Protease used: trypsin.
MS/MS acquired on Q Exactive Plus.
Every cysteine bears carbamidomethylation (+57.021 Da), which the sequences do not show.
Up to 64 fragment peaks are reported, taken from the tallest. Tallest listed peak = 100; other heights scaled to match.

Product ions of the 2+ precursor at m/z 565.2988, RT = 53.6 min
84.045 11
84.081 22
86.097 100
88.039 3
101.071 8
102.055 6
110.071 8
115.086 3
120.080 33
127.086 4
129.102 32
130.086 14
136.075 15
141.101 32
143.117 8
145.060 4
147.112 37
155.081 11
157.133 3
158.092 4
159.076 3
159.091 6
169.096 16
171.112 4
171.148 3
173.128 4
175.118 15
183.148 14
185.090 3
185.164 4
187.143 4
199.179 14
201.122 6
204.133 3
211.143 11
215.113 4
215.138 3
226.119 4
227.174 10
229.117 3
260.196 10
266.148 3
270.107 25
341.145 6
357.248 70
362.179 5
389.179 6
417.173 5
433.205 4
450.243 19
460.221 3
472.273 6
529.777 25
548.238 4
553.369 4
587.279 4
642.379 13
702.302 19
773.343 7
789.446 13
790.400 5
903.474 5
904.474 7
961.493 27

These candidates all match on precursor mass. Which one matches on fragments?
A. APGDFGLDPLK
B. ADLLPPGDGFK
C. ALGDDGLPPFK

Option A, APGDFGLDPLK. Matches among the b and y ions: 13 for A, 3 for B and 2 for C.

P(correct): 99%
Fragment assignments: y1 147.11; y2 260.20; y3 357.25; y4 472.27; y6 642.38; y7 789.45; y8 904.47; y9 961.49; y10(2+) 529.78; b2 169.10; b3 226.12; b4 341.15; b8 773.34; y1-H2O 129.10; y1-NH3 130.09; a2 141.10; int(PG-CO) 127.09; int(GL-CO) 143.12; int(PG) 155.08; int(GL) 171.11; int(PL-CO) 183.15; int(LD-CO) 201.12; int(PL) 211.14; int(LD) 229.12; int(PGD) 270.11; int(PGDF) 417.17; int(DFGL) 433.21; int(PGDFGL) 587.28; immonium K-NH3 84.08; immonium L/I 86.10; immonium D 88.04; immonium F 120.08